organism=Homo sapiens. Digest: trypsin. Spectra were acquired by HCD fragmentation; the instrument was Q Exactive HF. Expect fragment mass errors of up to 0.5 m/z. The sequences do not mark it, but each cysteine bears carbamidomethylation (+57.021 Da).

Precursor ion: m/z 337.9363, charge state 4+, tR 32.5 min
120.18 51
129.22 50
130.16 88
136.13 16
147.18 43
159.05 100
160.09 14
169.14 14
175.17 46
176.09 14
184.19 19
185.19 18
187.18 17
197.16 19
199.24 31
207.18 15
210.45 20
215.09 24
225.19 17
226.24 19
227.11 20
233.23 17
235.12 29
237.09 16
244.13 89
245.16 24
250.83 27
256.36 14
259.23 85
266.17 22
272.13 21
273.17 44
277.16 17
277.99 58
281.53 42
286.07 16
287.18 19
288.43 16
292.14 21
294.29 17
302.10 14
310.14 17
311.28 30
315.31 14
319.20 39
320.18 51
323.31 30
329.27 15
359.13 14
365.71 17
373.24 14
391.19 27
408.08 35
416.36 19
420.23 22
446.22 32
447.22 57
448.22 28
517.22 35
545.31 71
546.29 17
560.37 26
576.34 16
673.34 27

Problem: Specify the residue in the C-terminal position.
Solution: Lysine, symbol K.

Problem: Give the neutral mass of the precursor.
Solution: By the relation M = (m/z − 1.00728) × 4, M is 1347.716 Da.

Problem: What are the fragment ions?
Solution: 147.18 = y1; 244.13 = y2; 391.19 = y3; 311.28 = b3; 408.08 = b4; 545.31 = b5; 273.17 = b5^2; 673.34 = b6; 373.24 = y3-H2O; 120.18 = Imm-F; 159.05 = Imm-W; 546.29 = b5 13C

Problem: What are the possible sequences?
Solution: PGRPHQWVFPK [0.90]

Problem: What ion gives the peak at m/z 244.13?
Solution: Peak at m/z 244.13, assigned y2: the last 2 residues (PK), charge 1+.

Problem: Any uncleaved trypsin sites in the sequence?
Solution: It has none.